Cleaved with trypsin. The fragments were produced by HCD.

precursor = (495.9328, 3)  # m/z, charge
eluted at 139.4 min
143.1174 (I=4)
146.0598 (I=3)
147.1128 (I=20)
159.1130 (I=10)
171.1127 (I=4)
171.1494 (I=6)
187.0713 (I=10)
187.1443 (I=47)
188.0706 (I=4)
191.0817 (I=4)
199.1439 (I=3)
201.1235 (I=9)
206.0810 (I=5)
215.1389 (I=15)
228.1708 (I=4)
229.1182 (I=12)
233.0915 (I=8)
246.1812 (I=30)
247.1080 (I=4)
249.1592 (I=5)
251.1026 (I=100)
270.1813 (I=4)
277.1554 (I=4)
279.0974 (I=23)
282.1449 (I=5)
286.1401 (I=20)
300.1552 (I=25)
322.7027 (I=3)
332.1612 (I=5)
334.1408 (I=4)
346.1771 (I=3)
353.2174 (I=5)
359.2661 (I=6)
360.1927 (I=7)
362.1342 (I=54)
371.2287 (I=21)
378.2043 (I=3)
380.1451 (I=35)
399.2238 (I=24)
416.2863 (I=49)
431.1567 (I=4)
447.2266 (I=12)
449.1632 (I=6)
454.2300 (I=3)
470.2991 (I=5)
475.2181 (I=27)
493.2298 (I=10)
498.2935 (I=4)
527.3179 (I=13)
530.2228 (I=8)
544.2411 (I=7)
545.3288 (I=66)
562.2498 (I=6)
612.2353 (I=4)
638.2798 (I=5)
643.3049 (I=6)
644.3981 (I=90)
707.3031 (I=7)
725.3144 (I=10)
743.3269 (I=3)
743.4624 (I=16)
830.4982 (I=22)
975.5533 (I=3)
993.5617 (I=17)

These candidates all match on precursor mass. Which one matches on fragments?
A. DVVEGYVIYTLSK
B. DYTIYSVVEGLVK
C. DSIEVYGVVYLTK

DYTIYSVVEGLVK, labeled B.

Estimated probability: 99%
Fragment annotation:
251.1026 a(2)
644.3981 y(6)
545.3288 y(5)
362.1342 b(3)-18
416.2863 y(4)
187.1443 TI-28 internal
380.1451 b(3)
246.1812 y(2)
475.2181 b(4)-18
300.1552 EGL internal
399.2238 VEGL internal
279.0974 b(2)
830.4982 y(8)
286.1401 VEG internal
147.1128 y(1)
993.5617 y(9)
743.4624 y(7)
215.1389 TI internal
527.3179 y(5)-18
229.1182 VE internal
725.3144 b(6)-18
493.2298 b(4)
187.0713 EG internal
201.1235 VE-28 internal
360.1927 YTI-18 internal
171.1494 VV-28 internal
359.2661 y(3)
282.1449 EGL-18 internal
249.1592 IY-28 internal
638.2798 b(5)-18
171.1127 GL internal
228.1708 y(2)-18
270.1813 GLV internal
277.1554 IY internal
143.1174 GL-28 internal
322.7027 y(6)(2+)
975.5533 y(9)-18
378.2043 YTI internal
199.1439 VV internal
743.3269 b(6)